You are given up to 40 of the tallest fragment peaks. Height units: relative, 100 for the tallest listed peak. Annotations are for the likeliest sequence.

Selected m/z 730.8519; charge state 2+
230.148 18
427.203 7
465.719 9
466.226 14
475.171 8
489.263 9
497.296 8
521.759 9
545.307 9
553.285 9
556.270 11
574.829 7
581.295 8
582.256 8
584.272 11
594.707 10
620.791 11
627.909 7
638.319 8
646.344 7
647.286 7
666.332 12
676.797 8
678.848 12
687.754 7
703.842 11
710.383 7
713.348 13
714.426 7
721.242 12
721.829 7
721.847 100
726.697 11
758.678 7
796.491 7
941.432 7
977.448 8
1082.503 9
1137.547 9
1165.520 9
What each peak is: 466.226 b4-H2O; 553.285 y10^2+; 581.295 b5; 666.332 y12^2+; 721.847 p-H2O^2+; 1082.503 b10
Likeliest peptide: EPEKPVADSETKM
Est. probability: 90%
Modifications: none | Chemical formula: C61H101N15O24S | Monoisotopic mass: 1459.6865 Da | Error: +1.9 ppm | Explained intensity: 33% | From protein: Excitatory amino acid transporter 1 (Slc1a3, P56564) | Residues: 531-543 | Taxon: Mus musculus | Measured neutral mass: 1459.689 Da

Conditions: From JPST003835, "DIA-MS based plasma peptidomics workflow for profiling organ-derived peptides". Taxon: Mus musculus. The sample: material: cerebellum; extract: endogenous peptide extract. Proteolytic digestion was not part of the sample preparation. Instrument: timsTOF HT.